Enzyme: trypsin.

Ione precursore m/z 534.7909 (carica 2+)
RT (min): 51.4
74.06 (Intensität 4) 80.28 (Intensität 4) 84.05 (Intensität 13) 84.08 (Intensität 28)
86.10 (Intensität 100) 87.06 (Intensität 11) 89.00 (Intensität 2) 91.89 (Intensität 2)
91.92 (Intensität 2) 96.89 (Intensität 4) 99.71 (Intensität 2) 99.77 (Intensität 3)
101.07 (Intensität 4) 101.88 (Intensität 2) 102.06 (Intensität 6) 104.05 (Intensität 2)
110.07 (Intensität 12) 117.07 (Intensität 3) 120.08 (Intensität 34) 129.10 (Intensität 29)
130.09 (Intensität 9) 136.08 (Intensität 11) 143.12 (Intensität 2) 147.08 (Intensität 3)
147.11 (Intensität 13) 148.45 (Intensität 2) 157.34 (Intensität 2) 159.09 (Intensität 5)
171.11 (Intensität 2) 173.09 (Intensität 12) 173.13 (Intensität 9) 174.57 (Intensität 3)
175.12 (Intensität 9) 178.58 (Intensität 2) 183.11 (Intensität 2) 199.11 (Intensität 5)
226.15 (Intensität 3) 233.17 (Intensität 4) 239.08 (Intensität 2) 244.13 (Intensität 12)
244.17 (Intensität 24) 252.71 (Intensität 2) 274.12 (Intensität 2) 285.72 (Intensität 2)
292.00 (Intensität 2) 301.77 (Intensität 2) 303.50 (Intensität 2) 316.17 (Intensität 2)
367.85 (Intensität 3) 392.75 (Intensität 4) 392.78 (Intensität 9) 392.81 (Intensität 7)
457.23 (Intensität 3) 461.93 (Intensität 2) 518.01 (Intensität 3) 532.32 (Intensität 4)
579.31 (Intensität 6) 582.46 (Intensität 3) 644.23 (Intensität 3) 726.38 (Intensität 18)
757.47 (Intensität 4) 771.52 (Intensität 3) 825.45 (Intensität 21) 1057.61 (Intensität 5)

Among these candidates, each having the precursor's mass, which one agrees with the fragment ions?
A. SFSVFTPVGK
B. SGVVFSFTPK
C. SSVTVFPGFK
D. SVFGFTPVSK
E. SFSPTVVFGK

Candidate B, SGVVFSFTPK.

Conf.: 99%
Identified fragments:
imm T 74.06
imm K-NH3 84.08
a_2 117.07
imm F 120.08
y_1-H2O 129.10
y_1-NH3 130.09
y_1 147.11
y_2-H2O 226.15
b_3 244.13
y_2 244.17
y_5 579.31
y_6 726.38
y_7 825.45